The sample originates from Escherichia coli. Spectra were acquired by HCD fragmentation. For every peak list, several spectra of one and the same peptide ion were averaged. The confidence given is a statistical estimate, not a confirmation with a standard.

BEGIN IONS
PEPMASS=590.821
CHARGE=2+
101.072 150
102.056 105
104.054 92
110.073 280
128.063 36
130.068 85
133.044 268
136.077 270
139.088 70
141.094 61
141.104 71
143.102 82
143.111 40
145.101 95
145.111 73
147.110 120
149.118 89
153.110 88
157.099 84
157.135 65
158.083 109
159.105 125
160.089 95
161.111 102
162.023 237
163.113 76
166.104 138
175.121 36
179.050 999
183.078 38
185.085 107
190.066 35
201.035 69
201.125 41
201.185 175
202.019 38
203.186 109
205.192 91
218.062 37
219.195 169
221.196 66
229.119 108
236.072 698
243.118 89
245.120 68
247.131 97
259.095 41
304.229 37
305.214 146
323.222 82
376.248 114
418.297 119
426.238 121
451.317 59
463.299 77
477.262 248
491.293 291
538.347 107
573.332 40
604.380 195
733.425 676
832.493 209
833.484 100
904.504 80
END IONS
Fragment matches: 179.050 = y1 | 236.072 = y2 | 491.293 = b1 | 604.380 = b2 | 733.425 = b3 | 832.493 = b4 | 218.062 = y2-H2O | 463.299 = a1 | 102.056 = immonium E | 133.044 = immonium C(cam) | 305.214 = intact tag | 833.484 = b4 M+1
Call: (+304.21)-WLEVLGC(+57.02) [confident]
Modifications: an iTRAQ 8-plex tag on the N-terminus and carbamidomethylation on C7; Chemical formula: C47[13C]7H85N12[15N]O14S; Calculated monoisotopic mass: 1179.6265 Da; Matched intensity: 43%; Bonds covered: 6 of 6; Organism: Escherichia coli